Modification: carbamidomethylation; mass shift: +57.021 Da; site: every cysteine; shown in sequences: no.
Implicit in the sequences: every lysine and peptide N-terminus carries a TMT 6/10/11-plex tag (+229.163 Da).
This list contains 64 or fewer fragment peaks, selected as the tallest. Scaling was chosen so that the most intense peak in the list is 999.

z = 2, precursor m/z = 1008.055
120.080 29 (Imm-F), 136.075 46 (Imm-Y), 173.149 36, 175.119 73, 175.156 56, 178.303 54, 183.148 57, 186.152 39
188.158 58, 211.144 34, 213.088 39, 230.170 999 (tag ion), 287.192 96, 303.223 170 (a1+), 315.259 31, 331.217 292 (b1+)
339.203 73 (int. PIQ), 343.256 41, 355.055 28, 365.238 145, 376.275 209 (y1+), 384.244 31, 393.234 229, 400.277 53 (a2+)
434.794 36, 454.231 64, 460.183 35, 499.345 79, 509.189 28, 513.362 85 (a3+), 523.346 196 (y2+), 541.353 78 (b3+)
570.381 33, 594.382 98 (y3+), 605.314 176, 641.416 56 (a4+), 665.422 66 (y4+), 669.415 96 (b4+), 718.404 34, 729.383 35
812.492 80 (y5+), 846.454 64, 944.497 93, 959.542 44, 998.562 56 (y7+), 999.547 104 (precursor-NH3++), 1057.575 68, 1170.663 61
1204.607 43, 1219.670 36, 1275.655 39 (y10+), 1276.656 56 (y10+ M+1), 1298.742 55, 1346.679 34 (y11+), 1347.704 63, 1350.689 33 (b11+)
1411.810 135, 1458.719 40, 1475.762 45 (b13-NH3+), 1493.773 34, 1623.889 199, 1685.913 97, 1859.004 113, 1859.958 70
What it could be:
* TPIQAGGYGEFAAFK (prob. 0.99)
Chemical formula: C89[13C]8H145N19[15N]2O25
Protein: Isoform 1 of Serine/threonine-protein kinase B-raf (Braf, P28028-1)
Residues: 790-804
Organism: Mus musculus
Measured neutral mass: 2014.095 Da
Order taken from the database: P2-I3, G6-Y8, G9-E10

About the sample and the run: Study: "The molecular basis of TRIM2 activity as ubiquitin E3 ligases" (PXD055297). Species in the dataset: Homo sapiens and Mus musculus. Sample details: method: TMT isobaric labelling, high pH reversed-phase fractionation, nanoLC-MS/MS DDA; fraction: fraction 3. The protease used was trypsin. Peptides were fragmented with HCD.